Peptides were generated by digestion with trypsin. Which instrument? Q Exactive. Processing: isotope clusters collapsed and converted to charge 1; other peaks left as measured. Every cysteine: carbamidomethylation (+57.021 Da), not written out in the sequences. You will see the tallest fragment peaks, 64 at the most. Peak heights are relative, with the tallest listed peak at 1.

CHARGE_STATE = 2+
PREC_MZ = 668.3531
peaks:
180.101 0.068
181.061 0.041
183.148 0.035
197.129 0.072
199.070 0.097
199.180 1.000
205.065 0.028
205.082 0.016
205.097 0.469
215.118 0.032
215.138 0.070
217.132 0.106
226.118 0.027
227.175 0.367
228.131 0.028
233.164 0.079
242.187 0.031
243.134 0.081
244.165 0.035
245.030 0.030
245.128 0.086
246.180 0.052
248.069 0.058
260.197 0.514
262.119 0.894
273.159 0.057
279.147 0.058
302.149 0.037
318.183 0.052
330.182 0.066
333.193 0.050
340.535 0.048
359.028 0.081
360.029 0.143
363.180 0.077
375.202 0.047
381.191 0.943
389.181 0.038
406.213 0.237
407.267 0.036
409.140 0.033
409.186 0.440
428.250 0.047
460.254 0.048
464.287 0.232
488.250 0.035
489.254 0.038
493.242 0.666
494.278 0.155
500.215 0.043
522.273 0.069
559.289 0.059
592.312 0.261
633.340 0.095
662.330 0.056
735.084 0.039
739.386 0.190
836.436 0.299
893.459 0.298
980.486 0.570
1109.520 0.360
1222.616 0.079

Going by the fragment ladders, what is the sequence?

Precursor: m/z 668.3531; charge: 2+; neutral mass: 1334.692 Da.

y ions in order from the C-terminus, measured from water plus a proton (19.018):
y2 246.180: +227.162 = possibly K + V (order not shown)
y3 406.213: +160.033 = C(+57.02)
y4 493.242: +87.029 = S
y5 592.312: +99.070 = V
y6 739.386: +147.074 = F
y7 836.436: +97.050 = P
y8 893.459: +57.023 = G
y9 980.486: +87.027 = S
y10 1109.520: +129.034 = E
y11 1222.616: +113.096 = L/I
Last y -> MH+ (whole peptide): 113.08 = L/I

Sequence with mass gaps: LLESGPFVSC<227.162>. Any L could be I.

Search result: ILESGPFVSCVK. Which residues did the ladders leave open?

Gap 227.162 -> VK (227.163)
The whole peptide comes to 1334.690 Da, against 1334.692 measured.

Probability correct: 99%
Peak annotations:
- y2, 246.18
- y3, 406.21
- y4, 493.24
- y5, 592.31
- y6, 739.39
- y7, 836.44
- y8, 893.46
- y9, 980.49
- y10, 1109.52
- y11, 1222.62
- b2, 227.18
- y3-NH3, 389.18
- a2, 199.18
- int LE-CO, 215.14
- int PF-CO, 217.13
- int LE, 243.13
- int PF, 245.13
- int SC, 248.07
- int GPF, 302.15